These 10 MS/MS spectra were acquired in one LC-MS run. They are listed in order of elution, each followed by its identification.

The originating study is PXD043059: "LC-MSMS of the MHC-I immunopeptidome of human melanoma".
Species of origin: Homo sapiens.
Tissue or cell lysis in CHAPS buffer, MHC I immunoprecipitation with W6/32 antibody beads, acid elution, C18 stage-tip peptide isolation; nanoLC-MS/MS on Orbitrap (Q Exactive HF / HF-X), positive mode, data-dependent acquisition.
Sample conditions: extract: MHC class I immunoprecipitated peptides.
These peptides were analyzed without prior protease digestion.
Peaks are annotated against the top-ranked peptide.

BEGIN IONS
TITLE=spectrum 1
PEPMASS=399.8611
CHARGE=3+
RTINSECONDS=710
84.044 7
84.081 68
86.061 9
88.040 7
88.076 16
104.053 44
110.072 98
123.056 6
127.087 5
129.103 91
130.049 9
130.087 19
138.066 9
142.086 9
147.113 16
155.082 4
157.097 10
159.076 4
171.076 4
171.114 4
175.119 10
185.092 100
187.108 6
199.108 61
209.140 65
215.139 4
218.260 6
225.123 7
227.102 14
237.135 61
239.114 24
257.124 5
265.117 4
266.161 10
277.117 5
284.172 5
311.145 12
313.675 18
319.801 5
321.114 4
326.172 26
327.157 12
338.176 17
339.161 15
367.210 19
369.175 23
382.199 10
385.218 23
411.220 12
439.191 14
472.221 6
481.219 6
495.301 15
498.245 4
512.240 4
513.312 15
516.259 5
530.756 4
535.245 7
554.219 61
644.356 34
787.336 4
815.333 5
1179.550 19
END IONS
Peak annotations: 147.113 y1, 284.172 y2, 385.218 y3, 513.312 y4, 644.356 y5, 481.219 y8^2, 530.756 y9^2, 237.135 b2, 439.191 b4, 554.219 b5, 129.103 y1-H2O, 130.087 y1-NH3, 266.161 y2-H2O, 367.210 y3-H2O, 495.301 y4-H2O, 313.675 y5-H2O^2, 472.221 y8-H2O^2, 209.140 a2, 187.108 int. VS, 239.114 int. TH, 498.245 int. MKTH, 84.081 Imm-K-NH3, 88.040 Imm-D, 104.053 Imm-M, 110.072 Imm-H
Interpretation: HVSDDMKTHK [0.99]
Molecular formula: C49H80N16O17S; Bond coverage: 8 of 9

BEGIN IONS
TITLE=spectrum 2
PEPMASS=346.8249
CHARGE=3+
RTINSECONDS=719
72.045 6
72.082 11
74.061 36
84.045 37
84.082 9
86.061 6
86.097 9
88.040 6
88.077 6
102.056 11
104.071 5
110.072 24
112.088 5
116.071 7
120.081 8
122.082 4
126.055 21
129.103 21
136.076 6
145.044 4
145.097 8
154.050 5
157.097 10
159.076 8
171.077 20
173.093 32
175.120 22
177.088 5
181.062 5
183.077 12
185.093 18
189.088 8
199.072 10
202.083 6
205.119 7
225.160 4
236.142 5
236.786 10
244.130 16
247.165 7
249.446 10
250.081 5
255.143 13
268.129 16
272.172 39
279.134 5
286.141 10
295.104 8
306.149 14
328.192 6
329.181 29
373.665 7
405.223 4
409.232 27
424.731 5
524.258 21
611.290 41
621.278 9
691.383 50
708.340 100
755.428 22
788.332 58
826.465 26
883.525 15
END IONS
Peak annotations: 175.120 y1, 272.172 y2, 409.232 y3, 205.119 y3^2, 524.258 y4, 611.290 y5, 306.149 y5^2, 708.340 y6, 236.786 y6^3, 255.143 y2-NH3, 199.072 b2-H2O, 102.056 a1, 189.088 a2, 84.045 Imm-E-H2O, 88.040 Imm-D, 110.072 Imm-H, 112.088 Imm-R-NH3
Interpretation: ESNPSDHPR [0.99]
Molecular formula: C41H63N15O17; Bond coverage: 6 of 8

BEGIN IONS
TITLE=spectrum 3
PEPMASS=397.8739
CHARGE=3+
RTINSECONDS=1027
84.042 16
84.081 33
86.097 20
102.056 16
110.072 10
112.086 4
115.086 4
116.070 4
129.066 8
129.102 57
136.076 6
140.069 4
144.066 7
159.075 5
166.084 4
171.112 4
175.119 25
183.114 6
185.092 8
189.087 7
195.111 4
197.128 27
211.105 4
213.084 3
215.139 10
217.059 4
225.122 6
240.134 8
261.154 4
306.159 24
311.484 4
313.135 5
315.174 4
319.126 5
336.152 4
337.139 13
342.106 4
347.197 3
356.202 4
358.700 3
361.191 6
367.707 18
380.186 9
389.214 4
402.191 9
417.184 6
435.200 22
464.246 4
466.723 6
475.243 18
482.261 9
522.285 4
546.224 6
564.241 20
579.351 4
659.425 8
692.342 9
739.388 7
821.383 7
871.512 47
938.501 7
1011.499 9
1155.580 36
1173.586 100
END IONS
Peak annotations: 175.119 y1, 306.159 y2, 435.200 y3, 564.241 y4, 692.342 y5, 821.383 y6, 475.243 y7^2, 402.191 y6-H2O^2, 225.122 b2-H2O, 482.261 b4-H2O, 102.056 a1, 215.139 a2, 84.081 Imm-K-NH3, 86.097 Imm-L/I, 112.086 Imm-R-NH3
Interpretation: EIKEKEEMR [0.99]
Molecular formula: C49H86N14O18S; Bond coverage: 7 of 8

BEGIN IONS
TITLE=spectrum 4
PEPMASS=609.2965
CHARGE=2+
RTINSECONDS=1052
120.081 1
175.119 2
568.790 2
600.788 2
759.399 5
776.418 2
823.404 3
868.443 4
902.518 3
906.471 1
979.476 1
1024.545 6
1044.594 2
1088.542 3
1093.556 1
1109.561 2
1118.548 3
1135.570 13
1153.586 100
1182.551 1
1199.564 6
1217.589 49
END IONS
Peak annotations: 175.119 y1, 1088.542 y8, 823.404 y6-NH3, 1024.545 y8-CH4SO, 979.476 b8-CH4SO, 600.788 precursor-NH3^2, 1217.589 precursor, 120.081 Imm-F
Interpretation: ETFPQRHM(+15.99)R [0.90]
Molecular formula: C51H80N18O15S; Bond coverage: 2 of 8

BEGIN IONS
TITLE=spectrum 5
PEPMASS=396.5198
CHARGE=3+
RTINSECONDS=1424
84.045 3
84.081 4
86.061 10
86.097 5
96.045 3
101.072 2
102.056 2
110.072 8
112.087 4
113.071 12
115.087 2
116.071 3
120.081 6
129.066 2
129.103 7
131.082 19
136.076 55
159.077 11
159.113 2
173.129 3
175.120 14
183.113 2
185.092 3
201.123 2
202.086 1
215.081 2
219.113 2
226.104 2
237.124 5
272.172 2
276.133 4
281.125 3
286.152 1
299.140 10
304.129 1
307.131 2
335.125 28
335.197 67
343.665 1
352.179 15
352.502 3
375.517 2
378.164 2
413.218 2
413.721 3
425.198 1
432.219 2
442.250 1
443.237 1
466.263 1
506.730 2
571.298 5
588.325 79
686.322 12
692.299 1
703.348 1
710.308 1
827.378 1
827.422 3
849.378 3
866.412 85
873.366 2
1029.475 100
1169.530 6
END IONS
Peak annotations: 175.120 y1, 588.325 y5, 703.348 y6, 352.179 y6^2, 866.412 y7, 1029.475 y8, 159.077 b2, 286.152 y2-H2O, 442.250 y3-H2O, 443.237 y3-NH3, 571.298 y5-NH3, 686.322 y6-NH3, 343.665 y6-NH3^2, 849.378 y7-NH3, 425.198 y7-NH3^2, 506.730 y8-NH3^2, 304.129 b3-H2O, 131.082 a2, 101.072 int. GA-CO, 129.066 int. GA, 84.045 Imm-E-H2O, 102.056 Imm-E, 112.087 Imm-R-NH3, 136.076 Imm-Y
Interpretation: GTYYDGARER [0.99]
Molecular formula: C50H74N16O18; Bond coverage: 5 of 9

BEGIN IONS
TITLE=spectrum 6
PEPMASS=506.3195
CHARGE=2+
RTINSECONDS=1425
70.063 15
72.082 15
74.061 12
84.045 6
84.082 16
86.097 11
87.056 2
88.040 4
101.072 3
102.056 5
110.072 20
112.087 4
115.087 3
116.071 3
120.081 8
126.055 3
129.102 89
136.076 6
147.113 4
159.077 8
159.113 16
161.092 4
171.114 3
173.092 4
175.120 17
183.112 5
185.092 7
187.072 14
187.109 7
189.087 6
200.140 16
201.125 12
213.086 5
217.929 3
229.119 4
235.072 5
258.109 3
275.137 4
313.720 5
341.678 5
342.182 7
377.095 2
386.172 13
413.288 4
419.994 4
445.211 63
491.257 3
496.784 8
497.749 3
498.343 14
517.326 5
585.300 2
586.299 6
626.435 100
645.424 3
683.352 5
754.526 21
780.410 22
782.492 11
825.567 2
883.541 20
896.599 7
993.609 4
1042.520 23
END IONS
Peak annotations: 147.113 y1, 626.435 y5, 313.720 y5^2, 754.526 y6, 825.567 y7, 413.288 y7^2, 896.599 y8, 187.072 b2, 258.109 b3, 129.102 y1-H2O, 185.092 b4-NH3^2, 88.040 a1, 159.077 a2, 70.063 Imm-P, 84.082 Imm-K-NH3, 86.097 Imm-L/I, 112.087 Imm-R-NH3
Interpretation: DAAKPLLRK [0.95]
Molecular formula: C45H82N14O12; Bond coverage: 5 of 8

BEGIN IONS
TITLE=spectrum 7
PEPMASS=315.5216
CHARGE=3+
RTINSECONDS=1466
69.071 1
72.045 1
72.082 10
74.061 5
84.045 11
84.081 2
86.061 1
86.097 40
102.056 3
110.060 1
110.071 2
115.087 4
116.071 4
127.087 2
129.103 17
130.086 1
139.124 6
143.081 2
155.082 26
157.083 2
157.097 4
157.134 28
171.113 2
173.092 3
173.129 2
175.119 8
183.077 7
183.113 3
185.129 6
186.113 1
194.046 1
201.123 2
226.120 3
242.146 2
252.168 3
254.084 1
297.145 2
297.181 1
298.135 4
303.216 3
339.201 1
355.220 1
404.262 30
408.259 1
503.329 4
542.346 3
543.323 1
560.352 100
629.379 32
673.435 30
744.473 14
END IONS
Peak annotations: 175.119 y1, 303.216 y2, 404.262 y3, 503.329 y4, 252.168 y4^2, 560.352 y5, 673.435 y6, 744.473 y7, 408.259 y8^2, 542.346 y5-H2O, 543.323 y5-NH3, 183.077 b2-H2O, 102.056 a1, 173.092 a2, 115.087 int. AA-CO, 129.103 int. GV-CO, 143.081 int. AA, 157.097 int. GV, 157.134 int. AI-CO, 171.113 int. IG, 173.129 int. VT-CO, 183.113 int. VT-H2O, 185.129 int. AI, 201.123 int. VT, 72.082 Imm-V, 74.061 Imm-T, 84.045 Imm-E-H2O, 84.081 Imm-K-NH3, 86.097 Imm-L/I
Interpretation: EAAIGVTKR [0.99]
Molecular formula: C40H73N13O13; Bond coverage: 8 of 8

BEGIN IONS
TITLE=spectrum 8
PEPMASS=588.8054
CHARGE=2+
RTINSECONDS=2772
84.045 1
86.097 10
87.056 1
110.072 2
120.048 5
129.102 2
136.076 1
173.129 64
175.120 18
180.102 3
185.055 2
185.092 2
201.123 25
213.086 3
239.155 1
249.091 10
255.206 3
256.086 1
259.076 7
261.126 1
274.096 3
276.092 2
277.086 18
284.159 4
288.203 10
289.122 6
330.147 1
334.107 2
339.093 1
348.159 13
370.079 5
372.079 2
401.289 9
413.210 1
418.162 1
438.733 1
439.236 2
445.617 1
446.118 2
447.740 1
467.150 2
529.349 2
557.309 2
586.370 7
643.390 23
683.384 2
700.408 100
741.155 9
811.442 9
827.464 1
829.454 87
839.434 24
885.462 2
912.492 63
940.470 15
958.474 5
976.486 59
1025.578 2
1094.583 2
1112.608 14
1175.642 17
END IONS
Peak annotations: 175.120 y1, 288.203 y2, 401.289 y3, 529.349 y4, 586.370 y5, 643.390 y6, 700.408 y7, 829.454 y8, 976.486 y9, 201.123 b2, 348.159 b3, 683.384 y7-NH3, 811.442 y8-H2O, 912.492 y9-CH4SO, 958.474 y9-H2O, 1025.578 y10-CH4SO, 284.159 b3-CH4SO, 330.147 b3-H2O, 173.129 a2, 249.091 int. M(+15.99)E-CO, 259.076 int. M(+15.99)E-H2O, 261.126 int. IM(+15.99), 277.086 int. M(+15.99)E, 334.107 int. M(+15.99)EG, 84.045 Imm-E-H2O, 86.097 Imm-L/I
Interpretation: SIM(+15.99)EGGGQILR [0.99]
Molecular formula: C48H85N15O17S; Bond coverage: 9 of 10

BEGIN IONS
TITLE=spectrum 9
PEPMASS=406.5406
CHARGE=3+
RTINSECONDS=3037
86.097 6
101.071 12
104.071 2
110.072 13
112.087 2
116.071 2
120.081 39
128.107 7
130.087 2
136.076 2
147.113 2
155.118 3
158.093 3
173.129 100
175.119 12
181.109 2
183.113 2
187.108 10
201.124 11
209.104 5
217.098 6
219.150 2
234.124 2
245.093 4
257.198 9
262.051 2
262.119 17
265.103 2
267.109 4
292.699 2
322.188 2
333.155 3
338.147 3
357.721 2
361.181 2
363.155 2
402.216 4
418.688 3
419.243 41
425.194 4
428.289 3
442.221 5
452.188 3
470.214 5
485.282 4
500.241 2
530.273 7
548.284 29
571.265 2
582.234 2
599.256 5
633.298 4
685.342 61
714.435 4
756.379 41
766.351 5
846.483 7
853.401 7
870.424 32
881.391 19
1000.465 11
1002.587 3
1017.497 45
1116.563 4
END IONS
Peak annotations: 175.119 y1, 322.188 y2, 419.243 y3, 548.284 y4, 685.342 y5, 756.379 y6, 870.424 y7, 1017.497 y8, 1116.563 y9, 201.124 b2, 158.093 y1-NH3, 402.216 y3-NH3, 530.273 y4-H2O, 853.401 y7-NH3, 1000.465 y8-NH3, 500.241 y8-H2O^2, 183.113 b2-H2O, 173.129 a2, 181.109 int. AH-CO, 209.104 int. AH, 234.124 int. FN-CO, 262.119 int. FN, 267.109 int. HE, 333.155 int. FNA, 338.147 int. AHE, 452.188 int. NAHE, 470.214 int. FNAH, 110.072 Imm-H, 112.087 Imm-R-NH3, 120.081 Imm-F
Interpretation: TVFNAHEPFR [0.99]
Molecular formula: C56H80N16O15; Bond coverage: 9 of 9

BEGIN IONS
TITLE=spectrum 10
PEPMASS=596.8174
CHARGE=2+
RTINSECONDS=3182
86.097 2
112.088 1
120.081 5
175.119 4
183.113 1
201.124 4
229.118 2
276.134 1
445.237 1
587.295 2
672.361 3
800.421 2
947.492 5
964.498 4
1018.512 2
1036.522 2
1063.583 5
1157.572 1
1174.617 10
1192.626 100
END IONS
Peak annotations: 175.119 y1, 1063.583 y8, 229.118 b2, 1018.512 b8, 445.237 y3-NH3, 672.361 y5-NH3, 800.421 y6-NH3, 947.492 y7-NH3, 201.124 a2, 1192.626 precursor, 86.097 Imm-L/I, 112.088 Imm-R-NH3, 120.081 Imm-F
Interpretation: EVFQNIMRR [0.90]
Molecular formula: C51H85N17O14S; Bond coverage: 3 of 8